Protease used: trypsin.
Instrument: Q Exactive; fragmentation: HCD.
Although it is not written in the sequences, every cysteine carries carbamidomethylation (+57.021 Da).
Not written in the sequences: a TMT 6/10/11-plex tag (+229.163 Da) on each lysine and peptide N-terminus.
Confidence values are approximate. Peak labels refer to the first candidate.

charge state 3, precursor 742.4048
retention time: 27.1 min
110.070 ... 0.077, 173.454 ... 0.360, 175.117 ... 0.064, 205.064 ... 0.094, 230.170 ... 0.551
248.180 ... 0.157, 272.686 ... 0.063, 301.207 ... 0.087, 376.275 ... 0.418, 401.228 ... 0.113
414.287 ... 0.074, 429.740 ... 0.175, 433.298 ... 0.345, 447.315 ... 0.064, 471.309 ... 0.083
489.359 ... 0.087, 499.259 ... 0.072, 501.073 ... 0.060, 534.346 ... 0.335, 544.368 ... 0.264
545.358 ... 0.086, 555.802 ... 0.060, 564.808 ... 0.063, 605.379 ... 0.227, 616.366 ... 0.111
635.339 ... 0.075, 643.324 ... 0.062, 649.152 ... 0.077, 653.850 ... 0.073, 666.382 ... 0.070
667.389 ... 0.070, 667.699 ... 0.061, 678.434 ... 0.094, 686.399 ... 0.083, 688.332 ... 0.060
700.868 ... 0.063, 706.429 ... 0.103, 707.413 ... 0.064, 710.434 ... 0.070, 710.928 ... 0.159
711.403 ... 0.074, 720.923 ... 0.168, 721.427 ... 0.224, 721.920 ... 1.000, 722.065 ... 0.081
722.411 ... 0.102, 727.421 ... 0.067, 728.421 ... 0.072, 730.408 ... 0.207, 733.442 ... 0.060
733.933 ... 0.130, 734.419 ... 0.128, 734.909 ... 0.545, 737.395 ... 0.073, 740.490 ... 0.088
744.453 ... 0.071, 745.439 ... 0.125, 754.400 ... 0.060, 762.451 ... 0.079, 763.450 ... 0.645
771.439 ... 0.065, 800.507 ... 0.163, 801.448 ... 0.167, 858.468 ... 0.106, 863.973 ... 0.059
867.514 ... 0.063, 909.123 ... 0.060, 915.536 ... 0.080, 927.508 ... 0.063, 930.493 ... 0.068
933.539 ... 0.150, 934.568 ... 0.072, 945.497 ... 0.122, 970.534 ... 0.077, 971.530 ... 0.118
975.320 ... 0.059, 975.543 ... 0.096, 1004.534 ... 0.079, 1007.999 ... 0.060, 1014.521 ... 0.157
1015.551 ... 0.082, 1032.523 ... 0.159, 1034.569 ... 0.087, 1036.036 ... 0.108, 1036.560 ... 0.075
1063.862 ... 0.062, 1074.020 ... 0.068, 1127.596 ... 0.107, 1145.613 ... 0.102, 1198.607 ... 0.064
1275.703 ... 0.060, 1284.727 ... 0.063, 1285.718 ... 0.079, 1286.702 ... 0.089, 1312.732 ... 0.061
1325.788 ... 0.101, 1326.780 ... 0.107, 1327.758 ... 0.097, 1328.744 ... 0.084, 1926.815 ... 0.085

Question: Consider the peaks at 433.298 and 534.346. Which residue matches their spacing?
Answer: Difference 101.048, in line with threonine (T) (residue mass 101.048).

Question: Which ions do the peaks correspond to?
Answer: {"tag ion": 230.170, "b1": 301.207, "y1": 376.275, "b2": 414.287, "y2": 433.298, "y3": 534.346, "y4": 605.379, "b4": 616.366, "y5": 706.429, "b5": 730.408, "y6-H2O": 745.439, "y6": 763.450, "b6": 801.448, "b7": 858.468, "y8-H2O": 915.536, "b8": 945.497, "a9": 1004.534, "b9-H2O": 1014.521, "b9": 1032.523, "b10-H2O": 1127.596, "b10": 1145.613}

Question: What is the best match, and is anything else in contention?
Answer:
* AIMANAGSSLM(ox)GIGTATGK - 99%

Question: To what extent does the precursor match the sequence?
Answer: Calculated m/z 742.4060 implies an error of -1.6 ppm.

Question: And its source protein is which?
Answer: Cell division protein FtsZ homolog 2-1, chloroplastic (FTSZ2-1, O82533), residues 325 to 343 (shared; other genes: 5).

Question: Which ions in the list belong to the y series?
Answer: y1, y2, y3, y4, y5 and y6.